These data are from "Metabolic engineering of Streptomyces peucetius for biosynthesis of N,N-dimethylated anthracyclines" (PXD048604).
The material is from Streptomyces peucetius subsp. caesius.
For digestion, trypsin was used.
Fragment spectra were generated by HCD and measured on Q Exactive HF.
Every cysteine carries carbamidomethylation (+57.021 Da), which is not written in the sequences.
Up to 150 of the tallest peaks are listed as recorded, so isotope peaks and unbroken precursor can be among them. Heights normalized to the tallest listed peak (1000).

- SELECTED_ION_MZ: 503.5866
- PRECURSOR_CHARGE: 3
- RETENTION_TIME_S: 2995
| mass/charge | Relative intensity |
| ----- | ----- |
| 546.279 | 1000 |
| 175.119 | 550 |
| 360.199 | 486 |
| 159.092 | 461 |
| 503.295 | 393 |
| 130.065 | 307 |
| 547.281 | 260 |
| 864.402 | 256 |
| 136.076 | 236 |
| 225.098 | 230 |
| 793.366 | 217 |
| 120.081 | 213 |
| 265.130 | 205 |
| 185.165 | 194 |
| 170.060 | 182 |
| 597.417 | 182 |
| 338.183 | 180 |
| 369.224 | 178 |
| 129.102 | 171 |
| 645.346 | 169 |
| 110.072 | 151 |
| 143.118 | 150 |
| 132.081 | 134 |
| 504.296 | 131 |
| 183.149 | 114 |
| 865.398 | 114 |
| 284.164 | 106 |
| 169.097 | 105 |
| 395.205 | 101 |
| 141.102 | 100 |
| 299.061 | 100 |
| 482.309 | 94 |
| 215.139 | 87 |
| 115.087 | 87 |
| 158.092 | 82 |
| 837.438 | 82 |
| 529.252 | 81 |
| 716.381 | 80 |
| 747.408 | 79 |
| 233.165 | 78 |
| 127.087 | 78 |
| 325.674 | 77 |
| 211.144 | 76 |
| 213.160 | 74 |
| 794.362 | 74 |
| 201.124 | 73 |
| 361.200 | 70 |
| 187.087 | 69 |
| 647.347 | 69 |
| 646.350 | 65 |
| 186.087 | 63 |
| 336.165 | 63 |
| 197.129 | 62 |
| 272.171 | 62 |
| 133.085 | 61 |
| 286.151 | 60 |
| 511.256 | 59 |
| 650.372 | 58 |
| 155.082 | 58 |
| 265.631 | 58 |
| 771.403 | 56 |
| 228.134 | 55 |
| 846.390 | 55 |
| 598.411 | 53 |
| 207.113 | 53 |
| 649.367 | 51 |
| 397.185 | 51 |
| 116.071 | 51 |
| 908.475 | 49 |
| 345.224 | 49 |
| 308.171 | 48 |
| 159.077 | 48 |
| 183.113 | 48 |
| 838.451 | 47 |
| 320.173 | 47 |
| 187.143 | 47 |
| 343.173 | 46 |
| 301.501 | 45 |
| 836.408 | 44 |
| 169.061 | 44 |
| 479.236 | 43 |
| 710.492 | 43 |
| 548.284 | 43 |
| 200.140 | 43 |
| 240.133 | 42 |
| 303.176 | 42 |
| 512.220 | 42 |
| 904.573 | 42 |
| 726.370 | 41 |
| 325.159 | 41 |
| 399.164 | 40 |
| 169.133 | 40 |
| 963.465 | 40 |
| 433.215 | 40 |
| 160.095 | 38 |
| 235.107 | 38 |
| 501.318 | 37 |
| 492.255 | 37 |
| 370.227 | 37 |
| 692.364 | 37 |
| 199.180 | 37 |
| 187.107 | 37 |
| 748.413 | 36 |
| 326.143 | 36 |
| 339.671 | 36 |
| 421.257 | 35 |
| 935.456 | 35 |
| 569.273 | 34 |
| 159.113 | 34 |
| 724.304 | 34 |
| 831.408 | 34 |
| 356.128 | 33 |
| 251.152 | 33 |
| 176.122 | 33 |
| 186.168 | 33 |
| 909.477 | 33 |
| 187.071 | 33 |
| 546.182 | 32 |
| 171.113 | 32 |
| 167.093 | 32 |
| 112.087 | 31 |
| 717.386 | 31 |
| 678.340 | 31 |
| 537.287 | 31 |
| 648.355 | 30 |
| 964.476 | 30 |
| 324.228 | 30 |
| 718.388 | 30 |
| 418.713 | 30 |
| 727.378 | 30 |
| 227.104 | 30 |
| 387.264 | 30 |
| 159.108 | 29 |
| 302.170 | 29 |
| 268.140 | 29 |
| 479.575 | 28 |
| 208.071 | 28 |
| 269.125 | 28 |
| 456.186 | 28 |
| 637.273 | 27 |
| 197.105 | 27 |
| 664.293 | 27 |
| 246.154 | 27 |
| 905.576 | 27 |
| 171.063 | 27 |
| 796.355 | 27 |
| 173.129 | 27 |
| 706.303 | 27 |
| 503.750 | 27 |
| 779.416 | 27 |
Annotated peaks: 175.119 is y1 +R | 303.176 is y2 +Q | 360.199 is y3 +G | 546.279 is y4 +W | 645.346 is y5 +V | 716.381 is y6 +A | 831.408 is y7 +D | 225.098 is b2 +SH | 338.183 is b3 +L | 395.205 is b4 +G | 492.255 is b5 +P | 678.340 is b6 +W | 339.671 is b6^2 | 793.366 is b7 +D | 397.185 is b7^2 | 864.402 is b8 +A | 963.465 is b9 +V | 158.092 is y1-NH3 | 286.151 is y2-NH3 | 343.173 is y3-NH3 | 529.252 is y4-NH3 | 265.130 is y4-NH3^2 | 320.173 is b3-H2O | 846.390 is b8-H2O | 197.105 is a2 | 836.408 is a8 | 127.087 is internal GP-CO | 143.118 is internal LG-CO | 155.082 is internal GP | 159.077 is internal DA-CO | 171.113 is internal LG | 186.087 is internal GQ | 187.071 is internal DA | 251.152 is internal HL | 308.171 is internal HLG | 399.164 is internal PWD | 456.186 is internal GPWD | 569.273 is internal PWDAV | 110.072 is immonium H | 112.087 is immonium R-NH3 | 159.092 is immonium W | 160.095 is immonium W 13C | 176.122 is y1 13C | 265.631 is y4-NH3^2 13C | 361.200 is y3 13C | 547.281 is y4 13C | 548.284 is y4 13C2 | 646.350 is y5 13C | 717.386 is y6 13C | 865.398 is b8 13C | 964.476 is b9 13C
Putative peptide: SHLGPWDAVWGQR (prob. 99%)
Elemental formula: C69H97N21O18
Bonds covered: 11 of 12
Observed mass: 1507.738 Da
Residues whose order the peaks leave open: S1-H2